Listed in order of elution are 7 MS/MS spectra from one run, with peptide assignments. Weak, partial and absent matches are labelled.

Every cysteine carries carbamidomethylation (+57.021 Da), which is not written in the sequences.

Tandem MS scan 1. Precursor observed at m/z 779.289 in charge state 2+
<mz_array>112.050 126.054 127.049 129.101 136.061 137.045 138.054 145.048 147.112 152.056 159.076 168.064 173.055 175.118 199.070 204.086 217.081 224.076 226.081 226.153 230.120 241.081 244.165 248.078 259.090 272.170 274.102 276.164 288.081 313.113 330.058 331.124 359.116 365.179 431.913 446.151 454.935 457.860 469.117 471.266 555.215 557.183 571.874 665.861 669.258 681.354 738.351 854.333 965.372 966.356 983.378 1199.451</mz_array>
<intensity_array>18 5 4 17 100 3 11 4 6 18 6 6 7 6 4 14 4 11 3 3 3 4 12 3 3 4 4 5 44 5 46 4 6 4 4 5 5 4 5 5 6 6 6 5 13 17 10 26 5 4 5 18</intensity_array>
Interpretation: GDDASEEGQNGSS[+79.9663]PK
Reliability: 85%
Other contenders: GDDASEEGQNGS[+79.9663]SPK (10%)
The fragments leave the site open.
Species: Rattus norvegicus; Residues the ladder does not order: G1-D2, G8-Q9, G11-S13
Assignments under the best match: 147.112 [y(1)]; 244.165 [y(2)]; 555.215 [y(5)]; 669.258 [y(6)]; 854.333 [y(8)]; 983.378 [y(9)]; 1199.451 [y(11)]; 173.055 [b(2)]; 288.081 [b(3)]; 359.116 [b(4)]; 446.151 [b(5)]; 129.101 [y(1)-H2O]; 226.153 [y(2)-H2O]; 965.372 [y(9)-H2O]; 966.356 [y(9)-NH3]; 557.183 [b(6)-H2O]; 331.124 [a(4)]; 274.102 [internal DAS]

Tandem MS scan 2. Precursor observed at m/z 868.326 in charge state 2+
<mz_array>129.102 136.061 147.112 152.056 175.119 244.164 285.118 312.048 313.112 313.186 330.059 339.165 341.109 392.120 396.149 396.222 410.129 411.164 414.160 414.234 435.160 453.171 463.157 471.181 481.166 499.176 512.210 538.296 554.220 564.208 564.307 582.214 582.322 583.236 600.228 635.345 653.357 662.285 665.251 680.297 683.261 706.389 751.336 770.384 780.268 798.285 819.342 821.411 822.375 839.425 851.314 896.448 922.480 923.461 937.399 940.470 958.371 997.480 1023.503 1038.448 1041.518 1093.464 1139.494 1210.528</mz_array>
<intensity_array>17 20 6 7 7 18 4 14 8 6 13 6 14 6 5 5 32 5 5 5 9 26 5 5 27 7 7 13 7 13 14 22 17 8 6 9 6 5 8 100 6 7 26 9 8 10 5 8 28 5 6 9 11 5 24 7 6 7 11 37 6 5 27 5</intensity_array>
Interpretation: EGDGS[+79.9663]ATTDAAPATS[+79.9663]PK
Reliability: 99%
Species: Rattus norvegicus; Residues the ladder does not order: E1-S5, P12-A13
Assignments: 147.112 [y(1)]; 244.164 [y(2)]; 411.164 [y(3)]; 512.210 [y(4)]; 680.297 [y(6)]; 751.336 [y(7)]; 822.375 [y(8)]; 937.399 [y(9)]; 1038.448 [y(10)]; 1139.494 [y(11)]; 1210.528 [y(12)]; 129.102 [y(1)-H2O]; 313.186 [y(3)-H3PO4]; 414.234 [y(4)-H3PO4]; 582.322 [y(6)-H3PO4]; 662.285 [y(6)-H2O]; 653.357 [y(7)-H3PO4]; 839.425 [y(9)-H3PO4]; 940.470 [y(10)-H3PO4]; 1041.518 [y(11)-H3PO4]; 341.109 [b(4)-H2O]; 499.176 [b(6)-H3PO4]; 600.228 [b(7)-H3PO4]; 958.371 [b(11)-H3PO4]; 819.342 [precursor-H3PO4 2+]

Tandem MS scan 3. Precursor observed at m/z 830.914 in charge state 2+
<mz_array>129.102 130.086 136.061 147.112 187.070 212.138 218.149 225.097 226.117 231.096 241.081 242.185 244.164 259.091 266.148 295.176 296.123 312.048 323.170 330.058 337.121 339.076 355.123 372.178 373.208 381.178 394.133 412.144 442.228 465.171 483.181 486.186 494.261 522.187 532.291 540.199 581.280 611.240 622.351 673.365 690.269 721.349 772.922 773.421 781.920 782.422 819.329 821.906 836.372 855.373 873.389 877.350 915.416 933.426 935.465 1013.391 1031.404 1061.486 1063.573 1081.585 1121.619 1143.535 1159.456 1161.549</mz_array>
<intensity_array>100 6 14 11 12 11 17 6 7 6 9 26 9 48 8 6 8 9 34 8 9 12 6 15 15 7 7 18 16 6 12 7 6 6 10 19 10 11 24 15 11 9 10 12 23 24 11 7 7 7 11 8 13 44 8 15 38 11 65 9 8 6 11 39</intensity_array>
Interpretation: EEIKPPAEVKS[+79.9663]PEK
Reliability: 90%
Species: Rattus norvegicus; Residues the ladder does not order: P5-K10, P12-E13
Assignments: 147.112 [y(1)]; 373.208 [y(3)]; 540.199 [y(4)]; 1161.549 [y(10)]; 581.280 [y(10) 2+]; 259.091 [b(2)]; 372.178 [b(3)]; 1121.619 [b(10)]; 129.102 [y(1)-H2O]; 130.086 [y(1)-NH3]; 442.228 [y(4)-H3PO4]; 522.187 [y(4)-H2O]; 1063.573 [y(10)-H3PO4]; 1143.535 [y(10)-H2O]; 532.291 [y(10)-H3PO4 2+]; 241.081 [b(2)-H2O]; 231.096 [a(2)]; 781.920 [precursor-H3PO4 2+]; 821.906 [precursor-H2O 2+]; 266.148 [internal PPA]; 494.261 [internal PPAEV]; 622.351 [internal PPAEVK]; 782.422 [precursor-H3PO4 2+ M+1]

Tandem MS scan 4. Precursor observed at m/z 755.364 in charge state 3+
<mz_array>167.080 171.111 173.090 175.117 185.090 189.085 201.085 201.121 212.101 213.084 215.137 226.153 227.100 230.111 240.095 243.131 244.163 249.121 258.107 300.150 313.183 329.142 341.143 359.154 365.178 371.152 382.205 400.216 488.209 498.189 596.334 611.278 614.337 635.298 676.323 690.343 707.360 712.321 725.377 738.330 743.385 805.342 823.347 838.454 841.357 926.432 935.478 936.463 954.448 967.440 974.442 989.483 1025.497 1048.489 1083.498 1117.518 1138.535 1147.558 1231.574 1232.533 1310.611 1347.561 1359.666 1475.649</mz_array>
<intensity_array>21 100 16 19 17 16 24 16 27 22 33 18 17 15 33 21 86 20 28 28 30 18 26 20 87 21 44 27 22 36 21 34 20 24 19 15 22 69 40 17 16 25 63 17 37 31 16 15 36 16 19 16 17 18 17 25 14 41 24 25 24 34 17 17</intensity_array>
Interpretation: VAEQTFIKDDYLETLSS[+79.9663]PK
Reliability: 50%
Other contenders: VAEQTFIKDDYLETISS[+79.9663]PK (50%)
Leucine and isoleucine cannot be told apart here.
Assignments under the best match: 244.163 [y(2)]; 498.189 [y(4)]; 611.278 [y(5)]; 712.321 [y(6)]; 841.357 [y(7)]; 954.448 [y(8)]; 1117.518 [y(9)]; 1232.533 [y(10)]; 1347.561 [y(11)]; 1475.649 [y(12)]; 738.330 [y(12) 2+]; 171.111 [b(2)]; 300.150 [b(3)]; 676.323 [b(6)]; 1147.558 [b(10)]; 1310.611 [b(11)]; 226.153 [y(2)-H2O]; 313.183 [y(3)-H3PO4]; 400.216 [y(4)-H3PO4]; 614.337 [y(6)-H3PO4]; 743.385 [y(7)-H3PO4]; 823.347 [y(7)-H2O]; 974.442 [y(16)-NH3 2+]; 173.090 [internal AE-CO]; 201.085 [internal AE]; 201.121 [internal LS]; 212.101 [internal QT-H2O]; 215.137 [internal TL]; 230.111 [internal QT]; 240.095 [internal EQ-H2O]; 243.131 [internal LE]; 249.121 [internal TF]; 258.107 [internal EQ]; 329.142 [internal AEQ]; 341.143 [internal EQT-H2O]; 359.154 [internal EQT]

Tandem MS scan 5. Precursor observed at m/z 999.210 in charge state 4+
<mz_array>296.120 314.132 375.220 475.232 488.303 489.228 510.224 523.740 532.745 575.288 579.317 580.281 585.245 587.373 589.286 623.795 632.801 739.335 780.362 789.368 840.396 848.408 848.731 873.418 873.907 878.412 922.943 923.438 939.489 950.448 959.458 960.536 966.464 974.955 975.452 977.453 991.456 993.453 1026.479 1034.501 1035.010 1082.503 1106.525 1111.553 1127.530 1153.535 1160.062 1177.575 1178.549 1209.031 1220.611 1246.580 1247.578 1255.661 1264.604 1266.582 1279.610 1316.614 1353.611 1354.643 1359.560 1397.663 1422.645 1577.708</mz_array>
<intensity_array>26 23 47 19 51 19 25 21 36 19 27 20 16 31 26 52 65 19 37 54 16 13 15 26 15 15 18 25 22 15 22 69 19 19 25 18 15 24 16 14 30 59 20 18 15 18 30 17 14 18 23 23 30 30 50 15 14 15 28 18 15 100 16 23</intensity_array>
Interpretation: KAEHICTHSLSPSEPAVASVEKDS[+79.9663]PES[+79.9663]PFEVIIDK
Reliability: 80%
Other contenders: KAEHICTHSLSPSEPAVAS[+79.9663]VEKDSPES[+79.9663]PFEVIIDK (15%)
The fragments leave the site open.
Species: Rattus norvegicus
Assignments under the best match: 375.220 [y(3)]; 488.303 [y(4)]; 587.373 [y(5)]; 960.536 [y(8)]; 1127.530 [y(9)]; 1353.611 [y(11)]; 1209.031 [y(21) 2+]; 579.317 [b(5)]; 739.335 [b(6)]; 840.396 [b(7)]; 977.453 [b(8)]; 489.228 [b(8) 2+]; 532.745 [b(9) 2+]; 1177.575 [b(10)]; 589.286 [b(10) 2+]; 1264.604 [b(11)]; 632.801 [b(11) 2+]; 1577.708 [b(14)]; 789.368 [b(14) 2+]; 873.418 [b(16) 2+]; 922.943 [b(17) 2+]; 1255.661 [y(11)-H3PO4]; 1422.645 [y(12)-H3PO4]; 1026.479 [y(18)-H3PO4 2+]; 1160.062 [y(21)-H3PO4 2+]; 1316.614 [y(24)-H3PO4 2+]; 959.458 [b(8)-H2O]; 523.740 [b(9)-H2O 2+]; 580.281 [b(10)-H2O 2+]; 1246.580 [b(11)-H2O]; 1247.578 [b(11)-NH3]; 623.795 [b(11)-H2O 2+]; 780.362 [b(14)-H2O 2+]; 993.453 [b(19)-NH3 2+]; 296.120 [internal PSE-H2O]; 314.132 [internal PSE]; 923.438 [b(17) 2+ M+1]

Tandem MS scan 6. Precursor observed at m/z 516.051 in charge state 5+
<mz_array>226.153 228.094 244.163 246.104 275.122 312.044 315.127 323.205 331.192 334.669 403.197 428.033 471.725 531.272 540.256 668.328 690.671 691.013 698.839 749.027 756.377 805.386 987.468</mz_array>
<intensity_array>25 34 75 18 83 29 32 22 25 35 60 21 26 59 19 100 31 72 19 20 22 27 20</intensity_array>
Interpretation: SSSASSPPKKEHHHHHHHAESPK
Reliability: 90%
Species: Rattus norvegicus; Residues the ladder does not order: S1-S6, P7-H14, A19-E20, P22-K23
Assignments: 244.163 [y(2)]; 331.192 [y(3)]; 531.272 [y(5)]; 668.328 [y(6)]; 334.669 [y(6) 2+]; 805.386 [y(7)]; 403.197 [y(7) 2+]; 471.725 [y(8) 2+]; 540.256 [y(9) 2+]; 690.671 [y(17) 3+]; 226.153 [y(2)-H2O]; 315.127 [b(4)-H2O]; 228.094 [internal SSA-H2O]; 246.104 [internal SSA]; 275.122 [internal HH]; 323.205 [internal PPK]

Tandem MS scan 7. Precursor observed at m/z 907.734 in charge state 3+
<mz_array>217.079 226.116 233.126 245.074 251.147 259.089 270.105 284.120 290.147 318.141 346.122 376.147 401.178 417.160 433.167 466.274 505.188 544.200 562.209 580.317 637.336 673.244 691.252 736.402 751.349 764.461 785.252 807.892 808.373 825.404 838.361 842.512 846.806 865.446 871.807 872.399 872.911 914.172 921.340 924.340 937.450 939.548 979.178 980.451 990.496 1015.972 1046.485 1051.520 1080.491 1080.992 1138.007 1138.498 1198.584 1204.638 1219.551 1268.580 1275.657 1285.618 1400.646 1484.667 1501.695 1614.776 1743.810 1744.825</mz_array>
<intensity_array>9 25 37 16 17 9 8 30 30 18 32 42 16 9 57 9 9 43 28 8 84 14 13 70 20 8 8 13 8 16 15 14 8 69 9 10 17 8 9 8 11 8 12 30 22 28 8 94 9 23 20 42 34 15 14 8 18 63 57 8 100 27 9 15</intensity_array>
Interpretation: [+42.0106]-SGPYDEASEEITDSFWEVGNYKR
Reliability: 99%
Species: Rattus norvegicus; Residues the ladder does not order: S1-P3, S8-E9, Y21-R23
Assignments: 466.274 [y(3)]; 580.317 [y(4)]; 637.336 [y(5)]; 736.402 [y(6)]; 865.446 [y(7)]; 1051.520 [y(8)]; 1198.584 [y(9)]; 1285.618 [y(10)]; 1400.646 [y(11)]; 1501.695 [y(12)]; 751.349 [y(12) 2+]; 1614.776 [y(13)]; 807.892 [y(13) 2+]; 1743.810 [y(14)]; 980.451 [y(16) 2+]; 1015.972 [y(17) 2+]; 1080.491 [y(18) 2+]; 1138.007 [y(19) 2+]; 284.120 [b(3)]; 562.209 [b(5)]; 691.252 [b(6)]; 1268.580 [y(10)-NH3]; 1484.667 [y(12)-NH3]; 544.200 [b(5)-H2O]; 673.244 [b(6)-H2O]; 217.079 [internal SE]; 245.074 [internal DE]; 259.089 [internal EE]; 318.141 [internal GPY]; 346.122 [internal SEE]; 376.147 [internal PYD]; 417.160 [internal EASE]; 433.167 [internal GPYD]; 505.188 [internal PYDE]; 1080.992 [y(18) 2+ M+1]; 1744.825 [y(14) M+1]

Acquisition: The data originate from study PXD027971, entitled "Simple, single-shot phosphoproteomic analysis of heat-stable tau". The study covers Macaca mulatta and Rattus norvegicus. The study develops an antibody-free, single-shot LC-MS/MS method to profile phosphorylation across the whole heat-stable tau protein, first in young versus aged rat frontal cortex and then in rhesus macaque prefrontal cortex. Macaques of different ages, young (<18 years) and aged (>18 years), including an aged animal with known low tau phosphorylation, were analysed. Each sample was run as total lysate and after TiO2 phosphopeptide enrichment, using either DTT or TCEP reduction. Proteins were proteolysed with trypsin. What were the spectra measured on? Q Exactive.